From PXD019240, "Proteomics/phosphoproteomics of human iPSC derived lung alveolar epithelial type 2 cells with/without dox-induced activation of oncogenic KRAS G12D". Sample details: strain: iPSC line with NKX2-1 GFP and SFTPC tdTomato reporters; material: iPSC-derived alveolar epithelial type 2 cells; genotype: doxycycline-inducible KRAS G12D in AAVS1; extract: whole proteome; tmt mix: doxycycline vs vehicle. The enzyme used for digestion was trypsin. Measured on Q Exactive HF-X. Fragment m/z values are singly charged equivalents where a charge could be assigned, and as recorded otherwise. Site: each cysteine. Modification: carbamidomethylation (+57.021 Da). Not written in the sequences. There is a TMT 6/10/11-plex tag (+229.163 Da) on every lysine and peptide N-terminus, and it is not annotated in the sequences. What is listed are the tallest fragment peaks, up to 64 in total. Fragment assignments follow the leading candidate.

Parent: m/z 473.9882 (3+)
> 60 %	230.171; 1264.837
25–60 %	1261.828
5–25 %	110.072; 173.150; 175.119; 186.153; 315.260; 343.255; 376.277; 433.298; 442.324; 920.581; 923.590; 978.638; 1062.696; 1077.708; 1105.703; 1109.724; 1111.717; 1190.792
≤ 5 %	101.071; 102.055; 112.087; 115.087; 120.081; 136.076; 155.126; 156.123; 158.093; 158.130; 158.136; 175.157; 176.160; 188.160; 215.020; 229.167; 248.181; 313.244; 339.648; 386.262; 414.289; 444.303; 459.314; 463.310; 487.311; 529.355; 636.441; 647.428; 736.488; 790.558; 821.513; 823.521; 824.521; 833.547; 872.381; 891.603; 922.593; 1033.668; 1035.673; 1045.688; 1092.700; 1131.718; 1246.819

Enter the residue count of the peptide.
The peptide has 7 residues.

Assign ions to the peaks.
230.17 [intact tag] | 315.26 [a1] | 343.26 [b1] | 376.28 [y1] | 433.30 [y2] | 442.32 [b2] | 529.36 [b3] | 790.56 [y3] | 891.60 [y4] | 978.64 [y5] | 1077.71 [y6]

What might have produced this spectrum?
{"IVSTKGK": "firm"}

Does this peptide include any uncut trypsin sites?
The peptide has 1, after K5.